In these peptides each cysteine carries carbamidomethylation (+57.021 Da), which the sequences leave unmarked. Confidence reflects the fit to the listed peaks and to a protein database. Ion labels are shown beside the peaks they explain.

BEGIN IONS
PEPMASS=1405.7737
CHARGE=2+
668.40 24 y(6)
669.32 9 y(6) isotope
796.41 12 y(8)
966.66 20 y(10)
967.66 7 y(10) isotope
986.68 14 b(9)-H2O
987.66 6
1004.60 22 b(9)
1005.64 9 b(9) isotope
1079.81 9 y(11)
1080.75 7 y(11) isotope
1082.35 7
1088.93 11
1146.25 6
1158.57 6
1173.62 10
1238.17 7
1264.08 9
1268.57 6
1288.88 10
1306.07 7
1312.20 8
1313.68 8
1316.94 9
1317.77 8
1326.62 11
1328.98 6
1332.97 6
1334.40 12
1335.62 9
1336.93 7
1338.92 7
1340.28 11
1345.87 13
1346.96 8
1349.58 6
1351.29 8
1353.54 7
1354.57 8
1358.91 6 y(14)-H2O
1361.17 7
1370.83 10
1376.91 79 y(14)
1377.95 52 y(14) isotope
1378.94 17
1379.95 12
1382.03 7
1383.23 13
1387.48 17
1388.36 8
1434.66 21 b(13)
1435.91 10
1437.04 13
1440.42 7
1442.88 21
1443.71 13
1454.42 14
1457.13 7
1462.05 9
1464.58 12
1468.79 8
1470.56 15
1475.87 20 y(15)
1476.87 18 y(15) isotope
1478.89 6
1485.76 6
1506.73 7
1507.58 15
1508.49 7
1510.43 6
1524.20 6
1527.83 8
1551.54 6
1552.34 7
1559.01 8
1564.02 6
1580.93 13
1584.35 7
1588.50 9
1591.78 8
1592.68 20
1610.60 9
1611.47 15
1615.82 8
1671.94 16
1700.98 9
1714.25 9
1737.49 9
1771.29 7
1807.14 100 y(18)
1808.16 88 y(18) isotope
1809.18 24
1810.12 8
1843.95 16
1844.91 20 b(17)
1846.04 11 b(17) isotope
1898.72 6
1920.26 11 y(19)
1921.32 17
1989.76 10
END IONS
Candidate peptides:
1. LTSGLQQYLPSFVPSLLGLGAPPAVER (confidence 90%)
Mods: none | Monoisotopic mass: 2809.5378 Da | Precursor error: -1.8 ppm | Bond coverage: 8 of 26 | Order taken from the database: L1-Y8, P10-F12, P14-L16, G18-L19, G20-A21, P22-R27

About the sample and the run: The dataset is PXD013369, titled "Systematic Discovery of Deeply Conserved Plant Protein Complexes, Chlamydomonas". In terms of species, the sample is from Chlamydomonas reinhardtii. Sample details: run type: fraction series; strain: UTEX 2337 (cell wall-less); material: whole cells; extract: nuclear extract (CelLytic PN kit); method: size exclusion fractionation (BioSep-SEC-s4000), Orbitrap Fusion; fraction: 27. Proteins were digested with trypsin. The fragment scans are low resolution (about ±0.5 m/z).